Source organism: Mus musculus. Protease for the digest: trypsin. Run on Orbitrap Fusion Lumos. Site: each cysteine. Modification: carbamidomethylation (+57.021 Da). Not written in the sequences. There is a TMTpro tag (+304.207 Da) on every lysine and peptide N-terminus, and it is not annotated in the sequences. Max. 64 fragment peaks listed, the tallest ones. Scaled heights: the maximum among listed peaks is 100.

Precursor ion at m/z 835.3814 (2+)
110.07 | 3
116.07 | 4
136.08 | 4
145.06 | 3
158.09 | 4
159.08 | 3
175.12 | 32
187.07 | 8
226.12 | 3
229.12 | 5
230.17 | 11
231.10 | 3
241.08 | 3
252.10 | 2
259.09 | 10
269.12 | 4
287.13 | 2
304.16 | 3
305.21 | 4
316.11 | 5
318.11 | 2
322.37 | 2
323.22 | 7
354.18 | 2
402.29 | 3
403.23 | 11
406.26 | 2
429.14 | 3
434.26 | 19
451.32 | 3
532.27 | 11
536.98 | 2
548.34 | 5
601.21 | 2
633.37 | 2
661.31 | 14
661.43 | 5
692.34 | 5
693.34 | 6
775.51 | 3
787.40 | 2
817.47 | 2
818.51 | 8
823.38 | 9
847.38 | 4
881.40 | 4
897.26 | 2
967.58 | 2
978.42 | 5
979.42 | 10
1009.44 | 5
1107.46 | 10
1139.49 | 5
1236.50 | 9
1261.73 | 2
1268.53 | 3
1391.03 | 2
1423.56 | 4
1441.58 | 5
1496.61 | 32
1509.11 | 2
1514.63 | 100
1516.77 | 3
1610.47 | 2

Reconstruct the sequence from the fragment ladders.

Precursor at m/z 835.3814 and 2+, hence neutral mass 1668.748 Da.

The y ladder begins at 19.018 (water plus a proton) and is read from the C-terminus:
y1 175.12: +156.10 = R
y2 304.16: +129.04 = E
y3 403.23: +99.07 = V
y4 532.27: +129.04 = E
y5 661.31: +129.04 = E
y ion 1107.46: +446.15 = residues left unassigned
y ion 1236.50: +129.04 = E
What remains between the final y ion and the whole peptide (MH+)? 433.26 = E with the terminal +304.21

Here is the b series, read from the N-terminus and starting from a proton (1.007):
b1 434.26: +433.25 = E with the terminal +304.21
b ion 1009.44: +575.18 = residues left unassigned

That gives EE(446.15 Da)EEVER; these steps do not settle the rest.

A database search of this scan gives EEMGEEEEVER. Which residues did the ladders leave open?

MGEE accounts for the 446.15 gap (calc. 446.147).
The peptide's calculated mass is 1668.747 Da.

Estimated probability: 0.85
Runners-up: EEMEGEEEVER (prob. 0.15)
Peak labels (first sequence): 158.09 y1-17; 175.12 y1; 287.13 y2-17; 304.16 y2; 305.21 whole tag; 316.11 internal GEE; 318.11 internal EMG; 403.23 y3; 406.26 a1; 434.26 b1; 532.27 y4; 661.31 y5; 1009.44 b6; 1107.46 y9; 1236.50 y10